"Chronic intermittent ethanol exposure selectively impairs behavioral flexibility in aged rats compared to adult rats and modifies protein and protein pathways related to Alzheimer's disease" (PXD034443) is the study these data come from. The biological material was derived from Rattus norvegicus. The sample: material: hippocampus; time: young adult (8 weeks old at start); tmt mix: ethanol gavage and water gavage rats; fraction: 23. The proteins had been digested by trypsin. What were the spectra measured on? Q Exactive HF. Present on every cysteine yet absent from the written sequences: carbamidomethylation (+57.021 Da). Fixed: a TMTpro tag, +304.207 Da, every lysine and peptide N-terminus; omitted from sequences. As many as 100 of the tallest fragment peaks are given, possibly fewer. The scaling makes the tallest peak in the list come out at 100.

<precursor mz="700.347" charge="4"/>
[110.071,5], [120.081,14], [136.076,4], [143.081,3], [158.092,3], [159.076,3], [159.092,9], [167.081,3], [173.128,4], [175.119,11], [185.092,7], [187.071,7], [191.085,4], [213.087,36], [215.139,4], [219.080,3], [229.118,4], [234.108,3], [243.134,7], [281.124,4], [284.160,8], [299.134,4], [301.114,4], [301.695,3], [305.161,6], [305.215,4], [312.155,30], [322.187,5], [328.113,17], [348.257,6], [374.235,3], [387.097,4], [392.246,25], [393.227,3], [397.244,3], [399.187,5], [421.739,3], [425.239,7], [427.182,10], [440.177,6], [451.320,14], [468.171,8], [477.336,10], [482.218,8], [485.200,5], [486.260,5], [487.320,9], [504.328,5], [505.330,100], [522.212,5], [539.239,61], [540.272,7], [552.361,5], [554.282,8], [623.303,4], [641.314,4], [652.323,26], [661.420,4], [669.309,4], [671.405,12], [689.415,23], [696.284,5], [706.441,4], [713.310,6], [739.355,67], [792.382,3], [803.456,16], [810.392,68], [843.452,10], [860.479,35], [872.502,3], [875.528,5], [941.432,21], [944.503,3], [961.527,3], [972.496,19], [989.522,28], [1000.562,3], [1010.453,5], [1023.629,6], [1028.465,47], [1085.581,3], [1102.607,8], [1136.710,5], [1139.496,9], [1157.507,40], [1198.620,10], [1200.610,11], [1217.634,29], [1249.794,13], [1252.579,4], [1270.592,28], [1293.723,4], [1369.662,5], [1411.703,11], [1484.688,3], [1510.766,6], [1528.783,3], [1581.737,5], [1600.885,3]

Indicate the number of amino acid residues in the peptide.
23 residues in total.

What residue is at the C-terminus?
It is arginine (R).

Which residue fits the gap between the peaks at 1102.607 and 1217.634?
For a gap of 115.027, the match is aspartate (D), with residue mass 115.027.

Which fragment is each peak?
120.08: imm F
158.09: y1-NH3
159.08: int(AS)
167.08: int(PS-H2O)
175.12: y1
185.09: int(PS)
187.07: int(GE)
191.09: int(SM-CO)
213.09: int(DP)
215.14: int(EL-CO)
219.08: int(SM)
229.12: int(LD)
243.13: int(EL)
281.12: int(PSN-H2O)
299.13: int(PSN)
301.11: int(NGE)
305.16: y2-NH3
305.22: whole tag
312.16: int(PDV)
322.19: y2
328.11: int(DPD)
392.25: b1
425.24: int(PDVL)
427.18: int(DPDV)
477.34: a2
482.22: y3
485.20: int(PSNGE)
487.32: b2-H2O
505.33: b2
522.21: y4-NH3
539.24: y4
554.28: int(PDVLE)
641.31: int(PDVLES)
652.32: y5
661.42: a4
671.41: b4-H2O
689.42: b4
739.36: y6
792.38: y7-H2O
803.46: b5
810.39: y7
843.45: b6-NH3
860.48: b6
941.43: y8
961.53: a7
972.50: b7-NH3
989.52: b7
1010.45: y9-H2O
1028.47: y9
1085.58: b8-NH3
1102.61: b8
1139.50: y10-H2O
1157.51: y10
1200.61: b9-NH3
1217.63: b9
1252.58: y11-H2O
1270.59: y11
1369.66: y12
1411.70: b11-H2O
1484.69: y13
1510.77: b12-H2O
1528.78: b12
1581.74: y14

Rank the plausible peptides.
* SLPSNGELDPDVLESMASLGCFR, probability 99%

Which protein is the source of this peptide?
Serine/threonine-protein kinase BRSK1 (Brsk1, B2DD29), residues 308 to 330 (shared; other genes: 1).

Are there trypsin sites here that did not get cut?
Missed sites: 0.

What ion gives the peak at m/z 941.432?
That's y8 at m/z 941.432, in other words the last 8 residues (MASLGCFR), charge 1+.

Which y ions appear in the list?
y1, y2, y3, y4, y5, y6, y7, y8, y9, y10, y11, y12, y13 and y14.